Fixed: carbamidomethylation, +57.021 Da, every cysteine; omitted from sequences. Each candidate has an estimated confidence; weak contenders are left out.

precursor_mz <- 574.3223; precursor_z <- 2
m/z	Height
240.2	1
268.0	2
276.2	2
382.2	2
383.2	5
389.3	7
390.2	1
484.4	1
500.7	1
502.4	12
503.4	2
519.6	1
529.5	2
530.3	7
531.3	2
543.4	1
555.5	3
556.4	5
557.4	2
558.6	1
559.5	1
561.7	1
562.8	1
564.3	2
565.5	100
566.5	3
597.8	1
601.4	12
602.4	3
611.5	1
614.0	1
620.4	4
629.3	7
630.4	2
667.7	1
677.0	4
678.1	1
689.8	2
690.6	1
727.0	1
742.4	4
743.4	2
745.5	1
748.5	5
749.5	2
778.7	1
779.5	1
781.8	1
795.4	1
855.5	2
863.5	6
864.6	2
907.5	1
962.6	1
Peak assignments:
b4-18 382.2
b4-17 383.2
y3 389.3
y3 iso1 390.2
y4 502.4
y4 iso1 503.4
b5-17 530.3
b5-17 iso1 531.3
precursor-18(2+) 565.5
y5 601.4
y5 iso1 602.4
b6-17 629.3
b6-17 iso1 630.4
b7-17 742.4
b7-17 iso1 743.4
y6 748.5
y6 iso1 749.5
y7 863.5
y7 iso1 864.6
Match: QGVDFVILEK
Probability correct: 99%
Modified residues: none | Theoretical neutral mass: 1146.6285 Da | Bonds covered: 5 of 9 | Species: Mycobacterium tuberculosis | Stretches of unproven order: Q1-V3, L8-K10

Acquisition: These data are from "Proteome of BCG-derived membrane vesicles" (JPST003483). This one is from Mycobacterium tuberculosis variant bovis BCG. Sample details: strain: BCG; material: membrane vesicles; extract: SDS-PAGE in-gel tryptic digest. The peptides result from digestion with trypsin. Data were collected on LTQ Orbitrap Velos Pro. Low-resolution MS/MS; allow 0.5 m/z on fragment masses.